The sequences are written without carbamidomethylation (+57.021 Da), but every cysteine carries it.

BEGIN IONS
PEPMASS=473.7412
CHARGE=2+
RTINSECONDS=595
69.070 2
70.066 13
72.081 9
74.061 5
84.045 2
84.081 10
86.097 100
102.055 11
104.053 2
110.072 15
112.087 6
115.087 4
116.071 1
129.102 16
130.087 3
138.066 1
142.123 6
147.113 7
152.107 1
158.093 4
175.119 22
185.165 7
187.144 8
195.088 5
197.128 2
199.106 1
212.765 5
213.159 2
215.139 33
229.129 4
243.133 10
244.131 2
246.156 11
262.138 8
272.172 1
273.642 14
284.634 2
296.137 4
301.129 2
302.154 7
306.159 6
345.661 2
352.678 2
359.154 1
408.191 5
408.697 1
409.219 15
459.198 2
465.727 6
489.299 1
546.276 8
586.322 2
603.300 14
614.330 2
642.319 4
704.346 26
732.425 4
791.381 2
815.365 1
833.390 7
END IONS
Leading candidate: LETGHYAR
Assignment confidence: 99%
Elemental formula: C41H63N13O13
Calculated monoisotopic mass: 945.4668 Da
Bond coverage: 7 of 7
Precursor neutral mass: 945.468 Da
Explained peaks: 175.119 [y1] | 246.156 [y2] | 409.219 [y3] | 546.276 [y4] | 273.642 [y4^2+] | 603.300 [y5] | 302.154 [y5^2+] | 704.346 [y6] | 352.678 [y6^2+] | 833.390 [y7] | 243.133 [b2] | 158.093 [y1-17] | 229.129 [y2-17] | 408.191 [y7-18^2+] | 215.139 [a2] | 195.088 [int. GH] | 296.137 [int. TGH] | 301.129 [int. HY] | 459.198 [int. TGHY] | 74.061 [immonium T] | 84.045 [immonium E-18] | 86.097 [immonium L/I] | 102.055 [immonium E] | 110.072 [immonium H] | 112.087 [immonium R-17]

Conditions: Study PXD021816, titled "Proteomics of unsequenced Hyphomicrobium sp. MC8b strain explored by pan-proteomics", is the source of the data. The biological material was derived from Hyphomicrobium sp. MC8b. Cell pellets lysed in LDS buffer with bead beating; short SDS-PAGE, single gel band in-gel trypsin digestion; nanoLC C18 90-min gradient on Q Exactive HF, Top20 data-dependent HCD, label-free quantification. The sample was digested using trypsin. The data come from Q Exactive HF.